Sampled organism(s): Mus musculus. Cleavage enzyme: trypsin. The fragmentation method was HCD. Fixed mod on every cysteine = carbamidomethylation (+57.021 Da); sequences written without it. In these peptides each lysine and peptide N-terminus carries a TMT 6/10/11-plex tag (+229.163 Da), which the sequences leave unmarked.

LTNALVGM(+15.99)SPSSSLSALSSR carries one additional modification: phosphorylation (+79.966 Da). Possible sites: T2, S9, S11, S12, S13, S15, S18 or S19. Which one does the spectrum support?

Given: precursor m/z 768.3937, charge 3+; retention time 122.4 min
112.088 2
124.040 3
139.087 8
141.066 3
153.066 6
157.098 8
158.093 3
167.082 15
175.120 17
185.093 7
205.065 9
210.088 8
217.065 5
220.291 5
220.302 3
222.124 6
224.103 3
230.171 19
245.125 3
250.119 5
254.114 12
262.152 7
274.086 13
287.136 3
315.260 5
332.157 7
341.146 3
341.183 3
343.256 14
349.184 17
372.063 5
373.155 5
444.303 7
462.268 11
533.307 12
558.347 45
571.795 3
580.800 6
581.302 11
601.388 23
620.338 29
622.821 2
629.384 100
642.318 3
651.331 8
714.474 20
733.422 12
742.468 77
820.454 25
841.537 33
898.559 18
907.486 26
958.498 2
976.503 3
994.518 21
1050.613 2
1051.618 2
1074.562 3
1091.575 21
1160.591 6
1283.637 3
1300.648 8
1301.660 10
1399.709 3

The site is S9, and the peptide is written LTNALVGM(+15.99)S(+79.97)PSSSLSALSSR. Placement on S9 fits y10 at 994.518 and y11 at 1091.575; placement on S11 does not. Placement on S9 fits y9 at 907.486, y10 at 994.518 and y11 at 1091.575; placement on S12 does not. Placement on S9 fits y8 at 820.454, y9 at 907.486 and y11 at 1091.575; placement on S13 does not.

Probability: 0.99
Peaks accounted for: 112.088 = immonium R-17, 157.098 = internal VG, 158.093 = y1-17, 167.082 = internal PS-18, 175.120 = y1, 185.093 = internal PS, 205.065 = internal GM(+15.99), 230.171 = cleaved tag, 245.125 = y2-17, 262.152 = y2, 287.136 = internal TNA, 315.260 = a1, 332.157 = y3-17, 343.256 = b1, 349.184 = y3, 372.063 = internal GM(+15.99)S(+79.97), 444.303 = b2, 462.268 = y4, 533.307 = y5, 558.347 = b3, 580.800 = y12-98^2+, 601.388 = a4, 620.338 = y6, 629.384 = b4, 714.474 = a5, 733.422 = y7, 742.468 = b5, 820.454 = y8, 841.537 = b6, 898.559 = b7, 907.486 = y9, 976.503 = y10-18, 994.518 = y10, 1091.575 = y11, 1160.591 = y12-98